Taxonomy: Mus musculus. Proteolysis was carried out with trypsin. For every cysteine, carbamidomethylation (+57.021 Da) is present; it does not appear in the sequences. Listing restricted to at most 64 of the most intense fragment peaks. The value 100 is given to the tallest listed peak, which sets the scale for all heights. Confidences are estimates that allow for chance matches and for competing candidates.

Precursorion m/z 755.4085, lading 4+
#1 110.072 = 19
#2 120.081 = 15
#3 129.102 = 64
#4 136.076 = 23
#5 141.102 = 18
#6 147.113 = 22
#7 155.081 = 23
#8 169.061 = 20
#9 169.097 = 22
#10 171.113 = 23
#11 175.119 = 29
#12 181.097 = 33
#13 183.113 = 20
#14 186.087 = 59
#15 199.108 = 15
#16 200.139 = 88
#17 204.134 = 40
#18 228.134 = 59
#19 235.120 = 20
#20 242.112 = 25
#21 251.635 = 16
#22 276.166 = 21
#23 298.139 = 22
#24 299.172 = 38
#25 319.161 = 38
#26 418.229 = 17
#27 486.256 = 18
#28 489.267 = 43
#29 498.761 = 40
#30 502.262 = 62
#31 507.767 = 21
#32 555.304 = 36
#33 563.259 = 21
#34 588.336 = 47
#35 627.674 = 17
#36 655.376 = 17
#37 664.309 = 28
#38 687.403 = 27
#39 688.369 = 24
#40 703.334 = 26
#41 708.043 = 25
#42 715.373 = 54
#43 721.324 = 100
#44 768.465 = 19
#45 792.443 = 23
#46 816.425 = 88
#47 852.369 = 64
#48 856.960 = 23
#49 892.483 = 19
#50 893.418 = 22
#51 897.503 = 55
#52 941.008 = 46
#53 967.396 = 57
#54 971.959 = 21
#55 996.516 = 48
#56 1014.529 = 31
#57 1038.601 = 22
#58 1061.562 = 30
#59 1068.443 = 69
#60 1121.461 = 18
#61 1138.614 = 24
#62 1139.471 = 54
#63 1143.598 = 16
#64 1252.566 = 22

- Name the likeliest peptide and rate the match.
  {"GQIIKDIEPGSPAEAAGLKNNDLVVAVN(deam)GK": "99%"}

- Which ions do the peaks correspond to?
  y1-H2O = 129.102; y1 = 147.113; b2-NH3 = 169.061; b2 = 186.087; y2 = 204.134; int PGS = 242.112; int PAE = 298.139; b3 = 299.172; y3 = 319.161; y4 = 418.229; int KDIE = 486.256; y5 = 489.267; y6 = 588.336; y19³⁺ = 627.674; b6 = 655.376; y7 = 687.403; y22³⁺ = 708.043; b7 = 768.465; y16²⁺ = 792.443; y17²⁺ = 856.960; y18²⁺ = 892.483; b8 = 897.503; y19²⁺ = 941.008; y22²⁺ = 1061.562; b11 = 1138.614; y11 = 1143.598

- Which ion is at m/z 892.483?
  The ion y18²⁺ gives the peak at m/z 892.483; it corresponds to the last 18 residues (AEAAGLKNNDLVVAVNGK), charge 2+.

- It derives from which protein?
  Na(+)/H(+) exchange regulatory cofactor NHE-RF3 (Pdzk1, Q9JIL4), residues 265 to 294.

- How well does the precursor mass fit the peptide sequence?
  Computed m/z 755.4081, giving +0.5 ppm error.